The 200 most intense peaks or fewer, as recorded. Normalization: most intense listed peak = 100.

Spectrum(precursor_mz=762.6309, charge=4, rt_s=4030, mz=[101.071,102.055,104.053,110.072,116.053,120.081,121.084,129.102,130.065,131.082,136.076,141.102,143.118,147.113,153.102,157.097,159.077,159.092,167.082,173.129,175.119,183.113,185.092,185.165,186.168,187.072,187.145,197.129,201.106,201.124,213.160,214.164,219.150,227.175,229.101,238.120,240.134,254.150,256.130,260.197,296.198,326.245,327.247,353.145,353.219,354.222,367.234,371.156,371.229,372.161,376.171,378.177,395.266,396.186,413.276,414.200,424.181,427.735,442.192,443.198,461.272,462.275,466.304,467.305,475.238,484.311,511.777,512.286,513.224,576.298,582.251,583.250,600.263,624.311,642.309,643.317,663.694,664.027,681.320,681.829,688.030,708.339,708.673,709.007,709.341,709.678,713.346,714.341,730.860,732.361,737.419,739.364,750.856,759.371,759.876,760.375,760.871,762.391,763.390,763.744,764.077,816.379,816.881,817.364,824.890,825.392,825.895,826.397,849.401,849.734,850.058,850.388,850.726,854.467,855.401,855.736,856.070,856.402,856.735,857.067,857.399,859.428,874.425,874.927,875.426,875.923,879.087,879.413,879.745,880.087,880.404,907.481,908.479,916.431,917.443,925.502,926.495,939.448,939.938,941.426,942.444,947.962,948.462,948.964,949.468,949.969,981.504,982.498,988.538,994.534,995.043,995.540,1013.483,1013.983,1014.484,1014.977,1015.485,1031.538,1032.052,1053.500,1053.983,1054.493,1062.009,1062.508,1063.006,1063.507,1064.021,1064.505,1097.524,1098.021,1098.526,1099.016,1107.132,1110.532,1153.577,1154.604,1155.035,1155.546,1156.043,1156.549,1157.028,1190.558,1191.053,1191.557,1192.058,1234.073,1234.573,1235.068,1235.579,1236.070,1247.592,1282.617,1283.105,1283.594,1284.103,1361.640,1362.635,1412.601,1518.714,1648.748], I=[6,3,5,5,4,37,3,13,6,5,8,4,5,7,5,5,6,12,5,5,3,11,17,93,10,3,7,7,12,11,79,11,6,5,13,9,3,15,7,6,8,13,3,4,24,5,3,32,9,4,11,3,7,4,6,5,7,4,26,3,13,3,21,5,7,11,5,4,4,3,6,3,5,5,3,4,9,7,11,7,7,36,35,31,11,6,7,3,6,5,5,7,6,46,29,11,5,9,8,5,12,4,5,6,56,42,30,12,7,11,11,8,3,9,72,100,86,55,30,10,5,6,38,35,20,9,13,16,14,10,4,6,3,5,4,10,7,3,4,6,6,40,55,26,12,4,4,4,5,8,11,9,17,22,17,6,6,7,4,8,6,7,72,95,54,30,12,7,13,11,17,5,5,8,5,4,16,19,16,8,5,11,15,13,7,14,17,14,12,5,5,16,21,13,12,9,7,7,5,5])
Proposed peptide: VIISAPSADAPMFVMGVNHEKYDN(+0.98)SLKI
Match confidence: 75%
Other contenders: VIISAPSADAPMFVMGVN(+0.98)HEKYDNSLKI (10%)
These differ only in where the modification sits.
Species: Homo sapiens; Observed mass: 3046.494 Da
Peak annotations (first sequence): 102.055 imm. E, 104.053 imm. M, 110.072 imm. H, 120.081 imm. F, 121.084 imm. F iso1, 129.102 internal-GV-CO, 131.082 internal-SA-CO, 136.076 imm. Y, 157.097 internal-GV, 159.077 internal-SA, 167.082 internal-PS-H2O, 185.092 internal-PS, 185.165 a2, 186.168 a2 iso1, 187.145 y3(2+), 213.160 b2, 214.164 b2 iso1, 227.175 internal-II, 260.197 y2, 326.245 b3, 327.247 b3 iso1, 395.266 b4-H2O, 413.276 b4, 442.192 internal-PSADA, 443.198 internal-PSADA iso1, 466.304 b5-H2O, 467.305 b5-H2O iso1, 484.311 b5, 624.311 y10(2+), 681.320 y11(2+), 708.339 y18(3+), 708.673 y18(3+) iso1, 709.007 y18(3+) iso2, 709.341 y18(3+) iso3, 730.860 y12(2+), 732.361 b21(3+), 750.856 y13-NH3(2+), 759.371 y13(2+), 759.876 y13(2+) iso1, 760.375 y13(2+) iso2, 760.871 y13(2+) iso3, 816.379 y14-NH3(2+), 816.881 y14-NH3(2+) iso1, 824.890 y14(2+), 825.392 y14(2+) iso1, 825.895 y14(2+) iso2, 826.397 y14(2+) iso3, 854.467 b9, 855.401 y23(3+), 855.736 y23(3+) iso1, 856.070 y23(3+) iso2, 856.402 y23(3+) iso3, 874.425 y15(2+), 874.927 y15(2+) iso1, 875.426 y15(2+) iso2, 875.923 y15(2+) iso3, 879.087 y24(3+), 907.481 b10-H2O, 908.479 b10-H2O iso1, 925.502 b10, 939.448 y16-NH3(2+), 947.962 y16(2+), 948.462 y16(2+) iso1, 948.964 y16(2+) iso2, 949.468 y16(2+) iso3, 981.504 y8, 1013.483 y17(2+), 1013.983 y17(2+) iso1, 1014.484 y17(2+) iso2, 1014.977 y17(2+) iso3, 1053.500 y18-NH3(2+), 1062.009 y18(2+), 1062.508 y18(2+) iso1, 1063.006 y18(2+) iso2, 1063.507 y18(2+) iso3, 1097.524 y19(2+), 1098.021 y19(2+) iso1, 1098.526 y19(2+) iso2, 1153.577 b12, 1155.035 y20(2+), 1155.546 y20(2+) iso1, 1156.043 y20(2+) iso2, 1156.549 y20(2+) iso3, 1190.558 y21(2+), 1191.053 y21(2+) iso1, 1191.557 y21(2+) iso2, 1192.058 y21(2+) iso3, 1234.073 y22(2+), 1234.573 y22(2+) iso1, 1235.068 y22(2+) iso2, 1235.579 y22(2+) iso3, 1247.592 y10, 1282.617 y23(2+), 1361.640 y25(2+)

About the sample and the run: The sample was prepared from Homo sapiens. Sample details: extract: K-GG peptide immunoprecipitation; treatment: none. The peptide ions were fragmented by HCD.